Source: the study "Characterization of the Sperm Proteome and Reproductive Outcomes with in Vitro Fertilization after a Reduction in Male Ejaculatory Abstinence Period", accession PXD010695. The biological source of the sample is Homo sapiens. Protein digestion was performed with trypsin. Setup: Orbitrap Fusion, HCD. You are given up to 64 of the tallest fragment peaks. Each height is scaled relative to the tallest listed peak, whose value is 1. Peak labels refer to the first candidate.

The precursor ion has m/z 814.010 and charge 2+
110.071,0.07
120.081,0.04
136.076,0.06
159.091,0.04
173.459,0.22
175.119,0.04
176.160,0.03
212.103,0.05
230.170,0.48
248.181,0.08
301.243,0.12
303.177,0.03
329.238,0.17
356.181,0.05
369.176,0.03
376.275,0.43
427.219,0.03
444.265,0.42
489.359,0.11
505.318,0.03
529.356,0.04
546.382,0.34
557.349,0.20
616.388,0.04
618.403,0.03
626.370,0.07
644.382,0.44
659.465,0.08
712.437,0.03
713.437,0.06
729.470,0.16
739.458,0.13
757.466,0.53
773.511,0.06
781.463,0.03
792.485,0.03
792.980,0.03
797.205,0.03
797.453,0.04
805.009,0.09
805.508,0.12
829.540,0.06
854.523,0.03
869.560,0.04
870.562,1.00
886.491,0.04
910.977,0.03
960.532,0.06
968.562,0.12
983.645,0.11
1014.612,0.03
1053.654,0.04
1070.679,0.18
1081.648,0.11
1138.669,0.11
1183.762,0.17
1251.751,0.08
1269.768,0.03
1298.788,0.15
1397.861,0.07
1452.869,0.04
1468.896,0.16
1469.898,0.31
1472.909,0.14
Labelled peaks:
376.275  y1
489.359  y2
546.382  y3
659.465  y4
773.511  y5
870.562  y6
983.645  y7
1070.679  y8
1183.762  y9
1298.788  y10
329.238  b1
444.265  b2
557.349  b3
644.382  b4
757.466  b5
854.523  b6
968.562  b7
1081.648  b8
1138.669  b9
1251.751  b10
1053.654  y8-NH3
626.370  b4-H2O
739.458  b5-H2O
301.243  a1
529.356  a3
616.388  a4
729.470  a5
805.009  parent-H2O(2+)
805.508  parent-NH3(2+)
212.103  int(PN)
230.170  whole tag
Possible sequences:
#1 (tmt)-VDLSLPNIGIK(tmt) (confidence 99%)
PTMs: a TMT 6/10/11-plex tag on the N-terminus and a TMT 6/10/11-plex tag on K11
Molecular formula: C69[13C]8H133N15[15N]2O20
Matched intensity: 75%
Bonds covered: 10 of 10
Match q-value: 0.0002
Protein's organism: Homo sapiens
Observed mass: 1626.005 Da